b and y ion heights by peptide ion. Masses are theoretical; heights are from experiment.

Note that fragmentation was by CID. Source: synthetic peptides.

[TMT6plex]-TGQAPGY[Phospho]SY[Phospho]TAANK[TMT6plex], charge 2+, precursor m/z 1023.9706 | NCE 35
331.22; 6.0% = b1
376.28; 12.0% = y1
388.24; 9.0% = b2
490.32; 14.0% = y2
516.30; 64.0% = b3
561.36; 14.0% = y3
587.34; 100.0% = b4
632.39; 12.0% = y4
682.28; 1.0% = y9++
684.39; 2.0% = b5
730.81; 6.0% = y10++
733.44; 11.0% = y5
741.41; 5.0% = b6
766.33; 2.0% = y11++
858.87; 2.0% = y13++
976.47; 14.0% = y6
984.44; 99.0% = b7
1063.50; 11.0% = y7
1071.47; 2.0% = b8
1306.53; 5.0% = y8
1314.50; 3.0% = b9
1363.55; 34.0% = y9
1415.55; 3.0% = b10
1460.61; 100.0% = y10
1486.59; 4.0% = b11
1531.64; 15.0% = y11
1557.62; 9.0% = b12
1671.67; 9.0% = b13
1716.72; 7.0% = y13

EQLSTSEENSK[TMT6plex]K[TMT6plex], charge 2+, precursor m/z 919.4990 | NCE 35
376.28; 80.0% = y1
458.22; 6.0% = b4
559.27; 46.0% = b5
596.85; 4.0% = y6++
640.37; 5.0% = y7++
646.30; 12.0% = b6
690.89; 24.0% = y8++
731.86; 61.0% = b11++
733.53; 33.0% = y2
734.41; 24.0% = y9++
775.35; 9.0% = b7
790.95; 8.0% = y10++
820.57; 23.0% = y3
854.98; 100.0% = y11++
904.39; 4.0% = b8
934.61; 1.0% = y4
1018.43; 20.0% = b9
1105.46; 29.0% = b10
1192.69; 22.0% = y6
1279.73; 74.0% = y7
1380.77; 6.0% = y8
1462.72; 42.0% = b11
1467.81; 2.0% = y9

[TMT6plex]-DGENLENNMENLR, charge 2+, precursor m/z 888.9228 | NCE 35
288.20; 7.0% = y2
345.20; 76.0% = b1
402.22; 58.0% = b2
531.26; 92.0% = b3
645.30; 88.0% = b4
662.33; 21.0% = y5
716.83; 2.0% = y12++
758.39; 91.0% = b5
776.37; 30.0% = y6
890.41; 4.0% = y7
1001.47; 51.0% = b7
1019.46; 54.0% = y8
1115.52; 49.0% = b8
1132.54; 36.0% = y9
1246.56; 99.0% = b9
1375.60; 66.0% = b10
1432.65; 100.0% = y12
1489.64; 20.0% = b11
1602.73; 24.0% = b12

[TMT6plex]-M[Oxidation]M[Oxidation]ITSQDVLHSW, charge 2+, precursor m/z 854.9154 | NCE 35
429.19; 20.8% = y3
524.24; 4.2% = b2
542.27; 8.3% = y4
637.33; 4.2% = b3
641.34; 12.5% = y5
709.35; 70.8% = b10++
738.37; 45.8% = b4
752.87; 100.0% = b11++
756.37; 4.2% = y6
953.46; 4.2% = b6
1068.49; 25.0% = b7
1167.56; 25.0% = b8
1280.64; 62.5% = b9

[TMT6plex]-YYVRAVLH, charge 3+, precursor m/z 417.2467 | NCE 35
156.08; 12.0% = y1
269.16; 1.0% = y2
393.23; 1.0% = b1
406.24; 3.0% = b4++
439.27; 4.0% = y4
441.76; 2.0% = b5++
491.29; 18.0% = b6++
547.83; 100.0% = b7++
556.30; 9.0% = b2

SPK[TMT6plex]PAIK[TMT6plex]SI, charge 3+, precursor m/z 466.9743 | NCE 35
185.09; 2.0% = b2
219.13; 3.0% = y2
271.68; 12.0% = b3++
288.70; 1.0% = y3++
320.21; 19.0% = b4++
345.24; 1.0% = y4++
355.72; 13.0% = b5++
380.76; 2.0% = y5++
412.27; 22.0% = b6++
429.29; 100.0% = y6++
542.35; 37.0% = b3
576.39; 21.0% = y3
590.89; 7.0% = b7++
607.92; 11.0% = y7++
634.41; 3.0% = b8++
639.40; 2.0% = b4
689.48; 8.0% = y4
760.51; 3.0% = y5
857.57; 6.0% = y6